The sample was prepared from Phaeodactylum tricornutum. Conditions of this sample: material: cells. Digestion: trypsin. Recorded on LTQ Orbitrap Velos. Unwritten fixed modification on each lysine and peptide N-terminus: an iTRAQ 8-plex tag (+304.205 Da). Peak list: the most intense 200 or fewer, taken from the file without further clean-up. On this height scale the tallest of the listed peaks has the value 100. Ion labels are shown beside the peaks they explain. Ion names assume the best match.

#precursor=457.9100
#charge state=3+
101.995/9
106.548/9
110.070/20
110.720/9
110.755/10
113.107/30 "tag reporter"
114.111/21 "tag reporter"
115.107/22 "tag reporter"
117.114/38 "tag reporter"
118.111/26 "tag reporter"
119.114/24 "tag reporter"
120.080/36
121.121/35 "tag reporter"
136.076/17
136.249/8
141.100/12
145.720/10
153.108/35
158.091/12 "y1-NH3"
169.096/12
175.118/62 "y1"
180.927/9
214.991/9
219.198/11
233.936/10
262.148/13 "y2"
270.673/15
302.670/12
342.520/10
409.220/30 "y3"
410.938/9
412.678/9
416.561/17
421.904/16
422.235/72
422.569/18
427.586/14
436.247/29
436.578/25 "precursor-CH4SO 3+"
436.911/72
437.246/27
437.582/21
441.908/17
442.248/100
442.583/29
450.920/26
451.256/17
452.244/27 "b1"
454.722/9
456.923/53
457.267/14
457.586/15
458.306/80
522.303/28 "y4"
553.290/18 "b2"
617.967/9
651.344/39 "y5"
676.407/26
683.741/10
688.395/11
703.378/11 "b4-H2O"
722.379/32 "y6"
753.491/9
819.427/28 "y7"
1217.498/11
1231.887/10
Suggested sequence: M(ox)TPAEIFSR [very strong, 99%]
Intensity explained: 34% | Bonds covered: 8 of 8 | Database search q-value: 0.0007 | Protein: mitochondrial processing peptidase (PHATRDRAFT_20787, B7G150) | Protein positions: 417-425 | Order taken from the database: none